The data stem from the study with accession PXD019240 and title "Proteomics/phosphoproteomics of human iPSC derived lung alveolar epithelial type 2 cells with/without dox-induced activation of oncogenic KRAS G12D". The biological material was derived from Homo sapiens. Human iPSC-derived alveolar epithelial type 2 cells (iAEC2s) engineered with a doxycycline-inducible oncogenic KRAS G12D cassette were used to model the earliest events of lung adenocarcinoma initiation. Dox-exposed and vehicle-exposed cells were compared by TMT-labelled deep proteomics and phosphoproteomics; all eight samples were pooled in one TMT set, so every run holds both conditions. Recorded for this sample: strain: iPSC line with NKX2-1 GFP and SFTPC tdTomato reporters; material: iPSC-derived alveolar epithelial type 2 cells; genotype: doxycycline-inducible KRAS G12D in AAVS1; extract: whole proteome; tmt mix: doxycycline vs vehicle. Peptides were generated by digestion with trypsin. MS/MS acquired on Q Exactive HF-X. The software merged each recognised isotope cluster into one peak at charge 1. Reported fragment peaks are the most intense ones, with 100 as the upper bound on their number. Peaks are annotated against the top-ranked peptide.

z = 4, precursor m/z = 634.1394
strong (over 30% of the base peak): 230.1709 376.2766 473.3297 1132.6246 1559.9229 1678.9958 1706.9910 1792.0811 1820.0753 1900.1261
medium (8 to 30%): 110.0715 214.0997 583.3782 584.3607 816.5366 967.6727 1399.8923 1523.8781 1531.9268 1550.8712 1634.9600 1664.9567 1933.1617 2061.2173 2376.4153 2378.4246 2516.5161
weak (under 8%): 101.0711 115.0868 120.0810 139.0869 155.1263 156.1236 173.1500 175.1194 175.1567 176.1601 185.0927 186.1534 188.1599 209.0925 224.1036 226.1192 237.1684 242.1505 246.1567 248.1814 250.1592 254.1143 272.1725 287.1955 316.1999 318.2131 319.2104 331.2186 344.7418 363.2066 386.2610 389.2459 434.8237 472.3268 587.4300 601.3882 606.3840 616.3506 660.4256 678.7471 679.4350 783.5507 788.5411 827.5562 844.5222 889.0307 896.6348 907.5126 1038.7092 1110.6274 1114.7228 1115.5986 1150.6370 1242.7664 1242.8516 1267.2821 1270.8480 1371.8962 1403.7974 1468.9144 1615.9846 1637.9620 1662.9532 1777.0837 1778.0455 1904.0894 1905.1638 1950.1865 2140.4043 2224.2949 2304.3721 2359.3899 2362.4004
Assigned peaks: 376.2766: y_1+, 473.3297: y_2+, 237.1684: y_2++, 601.3882: y_3+, 827.5562: y_5+, 331.2186: b_1+, 344.7418: b_2++, 816.5366: b_3+, 1270.8480: b_5+, 1399.8923: b_6+, 1559.9229: b_7+, 1706.9910: b_8+, 1820.0753: b_9+, 1933.1617: b_10+, 2061.2173: b_11+, 583.3782: y_3-H2O+, 584.3607: y_3-NH3+, 788.5411: a_3+, 1242.8516: a_5+, 1371.8962: a_6+, 1531.9268: a_7+, 1678.9958: a_8+, 1792.0811: a_9+, 1905.1638: a_10+, 1267.2821: precursor++, 226.1192: int. QP, 242.1505: int. IQ, 101.0711: immonium Q, 120.0810: immonium F, 230.1709: whole tag
Putative peptide: (+229.16)-TK(+229.16)QPK(+229.16)EC(+57.02)FLIQPK(+229.16) (confidence 99%)
Modifications: a TMT 6/10/11-plex tag on the N-terminus, a TMT 6/10/11-plex tag on K2, a TMT 6/10/11-plex tag on K5, carbamidomethylation on C7 and a TMT 6/10/11-plex tag on K13 | Chemical formula: C105[13C]16H201N23[15N]4O28S | Mass error: +0.5 ppm | Share of listed intensity explained: 67%